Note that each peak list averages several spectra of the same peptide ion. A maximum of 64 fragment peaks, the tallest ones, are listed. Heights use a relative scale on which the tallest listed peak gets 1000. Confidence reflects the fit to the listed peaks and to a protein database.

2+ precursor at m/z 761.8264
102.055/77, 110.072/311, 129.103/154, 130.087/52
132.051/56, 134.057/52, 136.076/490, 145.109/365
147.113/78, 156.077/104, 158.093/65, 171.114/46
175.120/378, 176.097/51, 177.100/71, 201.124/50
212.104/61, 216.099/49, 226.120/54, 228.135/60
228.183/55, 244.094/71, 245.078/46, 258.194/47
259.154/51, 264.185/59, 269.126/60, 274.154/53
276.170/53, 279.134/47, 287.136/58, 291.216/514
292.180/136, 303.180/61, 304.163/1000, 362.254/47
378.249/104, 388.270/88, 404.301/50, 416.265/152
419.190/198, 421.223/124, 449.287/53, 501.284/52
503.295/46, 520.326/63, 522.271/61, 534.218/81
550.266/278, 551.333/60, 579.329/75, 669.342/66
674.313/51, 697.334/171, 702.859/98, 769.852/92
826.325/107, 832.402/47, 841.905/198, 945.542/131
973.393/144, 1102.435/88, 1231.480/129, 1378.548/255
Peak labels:
- 175.12: y1
- 304.16: y2
- 419.19: y3
- 534.22: y4
- 826.33: y6
- 973.39: y7
- 1102.44: y8
- 1231.48: y9
- 292.18: b1
- 421.22: b2
- 550.27: b3
- 697.33: b4
- 158.09: y1-NH3
- 287.14: y2-NH3
- 264.19: a1
- 522.27: a3
- 669.34: a4
- 245.08: int(ED)
- 102.06: immonium E
- 136.08: immonium Y
- 145.11: whole tag
Suggested sequence: [+144.1021]-FEEFYEDDER
Probability: 99%
Could also be: none
PTMs: an iTRAQ 4-plex tag on the N-terminus; Theoretical neutral mass: 1521.6382 Da; Share of listed intensity explained: 51%; Residues whose order the peaks leave open: Y5-E6

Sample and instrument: The sample comes from Plasmodium falciparum. Ion dissociation was performed by HCD.